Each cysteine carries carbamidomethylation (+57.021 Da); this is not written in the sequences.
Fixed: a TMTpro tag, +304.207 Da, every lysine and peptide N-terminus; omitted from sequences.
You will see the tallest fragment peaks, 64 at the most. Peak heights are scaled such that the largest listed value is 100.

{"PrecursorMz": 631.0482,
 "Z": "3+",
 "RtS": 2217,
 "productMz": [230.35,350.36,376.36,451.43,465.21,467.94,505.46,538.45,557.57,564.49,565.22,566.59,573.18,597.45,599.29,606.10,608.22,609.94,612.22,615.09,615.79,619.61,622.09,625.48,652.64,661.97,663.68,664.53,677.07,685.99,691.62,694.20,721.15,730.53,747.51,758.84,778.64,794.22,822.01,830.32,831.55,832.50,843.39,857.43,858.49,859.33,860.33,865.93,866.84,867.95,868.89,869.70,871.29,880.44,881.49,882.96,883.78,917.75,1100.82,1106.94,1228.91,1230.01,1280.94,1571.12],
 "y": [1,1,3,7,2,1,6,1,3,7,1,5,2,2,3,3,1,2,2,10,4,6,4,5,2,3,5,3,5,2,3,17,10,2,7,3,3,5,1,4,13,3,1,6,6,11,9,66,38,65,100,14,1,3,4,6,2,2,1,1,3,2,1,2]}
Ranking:
* AENQPIRDVLK - 0.99
Elemental formula: C71[13C]14H145N19[15N]4O24; Bond coverage: 7 of 10; Measured neutral mass: 1890.123 Da
Identified fragments: 376.36 is b1+; 451.43 is y1+; 505.46 is b2+; 557.57 is b7++; 564.49 is y2+; 606.10 is b8-H2O++; 615.09 is b8++; 625.48 is prec-H2O+++; 663.68 is y3+; 694.20 is y9++; 721.15 is b10++; 747.51 is b4+; 758.84 is y10++; 778.64 is y4+; 1228.91 is b8+; 1230.01 is b8+ M+1

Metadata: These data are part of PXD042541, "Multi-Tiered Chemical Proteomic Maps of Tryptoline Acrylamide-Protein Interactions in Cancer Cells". Sample origin: Homo sapiens. Sample conditions: strain: Ramos; material: cells. The digesting enzyme was trypsin. The technique used to fragment the peptides was CID. The fragment scans are low resolution (about ±0.5 m/z).